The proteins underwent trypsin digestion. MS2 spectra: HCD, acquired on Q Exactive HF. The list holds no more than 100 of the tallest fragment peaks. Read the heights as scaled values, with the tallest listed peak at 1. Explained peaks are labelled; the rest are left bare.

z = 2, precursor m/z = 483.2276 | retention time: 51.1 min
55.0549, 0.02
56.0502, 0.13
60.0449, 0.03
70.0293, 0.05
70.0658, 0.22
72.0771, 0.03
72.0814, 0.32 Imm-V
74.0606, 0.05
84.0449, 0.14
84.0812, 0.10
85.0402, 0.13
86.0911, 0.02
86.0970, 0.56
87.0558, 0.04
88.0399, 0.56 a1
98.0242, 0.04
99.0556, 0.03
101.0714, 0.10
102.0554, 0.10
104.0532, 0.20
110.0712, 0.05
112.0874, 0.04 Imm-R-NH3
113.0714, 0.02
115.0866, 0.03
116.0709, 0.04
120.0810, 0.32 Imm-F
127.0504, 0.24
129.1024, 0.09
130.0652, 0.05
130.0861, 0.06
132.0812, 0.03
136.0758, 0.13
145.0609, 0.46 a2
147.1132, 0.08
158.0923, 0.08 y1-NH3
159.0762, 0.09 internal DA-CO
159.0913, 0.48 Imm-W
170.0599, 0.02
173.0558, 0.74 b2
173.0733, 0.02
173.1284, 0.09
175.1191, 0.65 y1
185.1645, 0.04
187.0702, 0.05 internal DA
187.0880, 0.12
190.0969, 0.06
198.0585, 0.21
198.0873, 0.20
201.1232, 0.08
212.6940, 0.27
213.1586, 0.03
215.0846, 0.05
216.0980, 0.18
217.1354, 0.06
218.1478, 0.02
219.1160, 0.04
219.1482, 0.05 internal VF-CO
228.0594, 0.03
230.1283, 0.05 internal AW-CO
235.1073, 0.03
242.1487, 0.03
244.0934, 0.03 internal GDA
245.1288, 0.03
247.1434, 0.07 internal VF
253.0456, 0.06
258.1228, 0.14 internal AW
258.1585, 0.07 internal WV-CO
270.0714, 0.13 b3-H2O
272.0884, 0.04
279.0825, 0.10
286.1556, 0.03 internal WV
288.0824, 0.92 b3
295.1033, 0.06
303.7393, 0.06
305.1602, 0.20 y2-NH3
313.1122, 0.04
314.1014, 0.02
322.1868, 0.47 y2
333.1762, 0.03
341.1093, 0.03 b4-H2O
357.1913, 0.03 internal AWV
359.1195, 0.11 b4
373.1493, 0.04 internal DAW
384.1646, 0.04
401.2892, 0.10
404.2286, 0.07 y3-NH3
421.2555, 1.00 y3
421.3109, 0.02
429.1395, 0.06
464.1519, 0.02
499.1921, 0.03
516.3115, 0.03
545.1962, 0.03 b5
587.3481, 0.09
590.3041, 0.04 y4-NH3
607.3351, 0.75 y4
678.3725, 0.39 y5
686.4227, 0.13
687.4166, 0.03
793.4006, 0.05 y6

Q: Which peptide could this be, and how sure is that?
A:
1) N[+0.9840]GDAWVFR - firm

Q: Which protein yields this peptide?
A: Glucose-6-phosphate 1-dehydrogenase (zwf, A0ABN9YYD4), residues 477 to 484.

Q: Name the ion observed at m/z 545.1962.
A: The ion at m/z 545.1962 is b5, corresponding to the first 5 residues (NGDAW), charge 1+.